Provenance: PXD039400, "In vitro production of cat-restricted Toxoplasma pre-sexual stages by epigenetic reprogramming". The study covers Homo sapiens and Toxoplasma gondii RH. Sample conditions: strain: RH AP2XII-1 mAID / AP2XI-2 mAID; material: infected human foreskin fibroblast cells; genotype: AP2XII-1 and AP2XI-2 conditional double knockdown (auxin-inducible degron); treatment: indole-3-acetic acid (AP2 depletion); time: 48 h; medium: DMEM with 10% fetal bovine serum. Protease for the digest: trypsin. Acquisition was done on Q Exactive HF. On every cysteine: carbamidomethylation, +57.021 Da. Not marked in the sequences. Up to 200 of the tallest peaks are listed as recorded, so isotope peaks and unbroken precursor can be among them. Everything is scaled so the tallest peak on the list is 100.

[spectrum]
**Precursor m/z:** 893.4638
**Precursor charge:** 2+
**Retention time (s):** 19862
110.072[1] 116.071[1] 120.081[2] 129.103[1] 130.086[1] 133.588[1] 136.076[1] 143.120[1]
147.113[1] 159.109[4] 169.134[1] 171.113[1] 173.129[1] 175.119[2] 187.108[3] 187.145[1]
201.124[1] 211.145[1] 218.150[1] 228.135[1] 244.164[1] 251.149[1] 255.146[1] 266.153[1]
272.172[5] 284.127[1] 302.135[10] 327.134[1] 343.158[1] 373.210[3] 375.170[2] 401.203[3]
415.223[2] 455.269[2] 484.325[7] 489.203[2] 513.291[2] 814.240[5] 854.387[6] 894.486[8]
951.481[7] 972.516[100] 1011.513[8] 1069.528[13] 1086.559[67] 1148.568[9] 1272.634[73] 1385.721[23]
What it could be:
#1 SVDVLWNPFEDLVPR: almost certain, 99%
PTMs: none
Elemental formula: C83H124N20O24
Theoretical neutral mass: 1784.9097 Da
Precursor mass error: +1.9 ppm
Bonds covered: 9 of 14
Source protein: Cyclophilin, putative (BN1205_089890, B6KFK2)
Species: Toxoplasma gondii
Stretches of unproven order: S1-V2, P8-D11, L12-V13
What each peak is: 175.119 -> y1 | 272.172 -> y2 | 484.325 -> y4 | 972.516 -> y8 | 1086.559 -> y9 | 1272.634 -> y10 | 1385.721 -> y11 | 187.108 -> b2 | 302.135 -> b3 | 401.203 -> b4 | 255.146 -> y2-17 | 1069.528 -> y9-17 | 284.127 -> b3-18 | 373.210 -> a4 | 120.081 -> F immonium